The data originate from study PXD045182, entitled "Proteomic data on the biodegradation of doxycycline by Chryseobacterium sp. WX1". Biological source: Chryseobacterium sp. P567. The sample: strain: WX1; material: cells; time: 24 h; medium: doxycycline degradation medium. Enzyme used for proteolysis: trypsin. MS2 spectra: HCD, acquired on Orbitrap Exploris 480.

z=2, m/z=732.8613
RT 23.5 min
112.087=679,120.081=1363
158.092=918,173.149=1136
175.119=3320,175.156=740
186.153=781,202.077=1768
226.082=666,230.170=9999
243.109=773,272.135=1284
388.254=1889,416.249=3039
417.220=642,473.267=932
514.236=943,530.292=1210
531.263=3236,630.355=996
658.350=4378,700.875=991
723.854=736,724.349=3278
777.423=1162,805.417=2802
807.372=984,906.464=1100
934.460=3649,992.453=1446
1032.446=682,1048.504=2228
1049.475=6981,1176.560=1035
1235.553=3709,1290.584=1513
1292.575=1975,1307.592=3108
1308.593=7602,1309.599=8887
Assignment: (+229.16)-WGGQFENQNR
Probability correct: 99%
Not ruled out: n/a
Elemental formula: C61[13C]4H94N19[15N]O19
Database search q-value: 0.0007
Precursor neutral mass: 1463.708 Da
Interpreted peaks:
* 112.09 = imm R-NH3
* 120.08 = imm F
* 158.09 = y1-NH3
* 175.12 = y1
* 230.17 = intact tag
* 243.11 = int. NQ
* 272.14 = y2-NH3
* 388.25 = a1
* 416.25 = b1
* 417.22 = y3
* 473.27 = b2
* 514.24 = y4-NH3
* 530.29 = b3
* 531.26 = y4
* 630.36 = a4
* 658.35 = b4
* 723.85 = prec-H2O(2+)
* 724.35 = prec-NH3(2+)
* 777.42 = a5
* 805.42 = b5
* 807.37 = y6
* 906.46 = a6
* 934.46 = b6
* 992.45 = y8
* 1032.45 = y9-NH3
* 1048.50 = b7
* 1049.48 = y9
* 1176.56 = b8